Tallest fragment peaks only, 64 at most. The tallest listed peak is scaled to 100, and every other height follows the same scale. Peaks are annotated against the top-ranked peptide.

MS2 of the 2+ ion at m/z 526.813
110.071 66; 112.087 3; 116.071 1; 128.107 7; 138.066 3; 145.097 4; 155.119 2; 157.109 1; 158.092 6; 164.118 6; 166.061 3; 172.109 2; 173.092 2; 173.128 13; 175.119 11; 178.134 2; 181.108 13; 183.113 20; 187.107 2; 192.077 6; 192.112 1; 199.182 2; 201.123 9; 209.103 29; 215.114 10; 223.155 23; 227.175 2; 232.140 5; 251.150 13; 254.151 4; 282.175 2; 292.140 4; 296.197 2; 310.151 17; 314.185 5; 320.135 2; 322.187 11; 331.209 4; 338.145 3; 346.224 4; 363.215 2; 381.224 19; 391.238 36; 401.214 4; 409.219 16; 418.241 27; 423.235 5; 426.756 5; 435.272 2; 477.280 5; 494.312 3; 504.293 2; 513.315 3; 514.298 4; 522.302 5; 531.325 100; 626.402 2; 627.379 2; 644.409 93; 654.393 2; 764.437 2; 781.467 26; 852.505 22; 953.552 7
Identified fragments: {"y1": 175.119, "y2": 232.140, "y3": 331.209, "y4": 418.241, "y5": 531.325, "y6": 644.409, "y7": 781.467, "y7^2": 391.238, "y8": 852.505, "y8^2": 426.756, "y9": 953.552, "y9^2": 477.280, "b2": 201.123, "b4": 409.219, "b5": 522.302, "y1-H2O": 157.109, "y1-NH3": 158.092, "y2-NH3": 215.114, "y3-NH3": 314.185, "y4-NH3": 401.214, "y5-H2O": 513.315, "y5-NH3": 514.298, "y6-H2O": 626.402, "y6-NH3": 627.379, "y7-NH3": 764.437, "b2-H2O": 183.113, "b3-H2O": 254.151, "b5-H2O": 504.293, "a2": 173.128, "a4": 381.224, "a5": 494.312, "int(TA-CO)": 145.097, "int(TA)": 173.092, "int(AH-CO)": 181.108, "int(SV)": 187.107, "int(IL-CO)": 199.182, "int(AH)": 209.103, "int(HI-CO)": 223.155, "int(IL)": 227.175, "int(HI)": 251.150, "int(TAH-H2O)": 292.140, "int(TAH)": 310.151, "int(AHI)": 322.187, "int(TAHI)": 423.235, "int(AHIL)": 435.272, "immonium H": 110.071, "immonium R-NH3": 112.087}
Peptide: VTAHILSVGR
Chance of being right: 0.99
Runners-up: n/a
Intensity explained: 93% | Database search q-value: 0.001 | Precursor neutral mass: 1051.611 Da

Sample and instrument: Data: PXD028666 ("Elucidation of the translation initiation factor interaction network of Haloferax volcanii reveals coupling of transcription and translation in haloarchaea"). The sample was taken from Haloferax volcanii. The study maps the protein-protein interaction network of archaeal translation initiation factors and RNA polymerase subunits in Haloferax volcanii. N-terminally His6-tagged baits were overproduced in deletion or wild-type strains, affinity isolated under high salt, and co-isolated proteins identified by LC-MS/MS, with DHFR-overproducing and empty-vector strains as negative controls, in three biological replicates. Recorded for this sample: material: cytoplasmic extract, nickel affinity eluate; extract: His6-tag co-affinity isolation, tryptic digest. The digesting enzyme was trypsin. The peptide ions were fragmented by HCD; the mass spectrometer was LTQ Orbitrap Velos.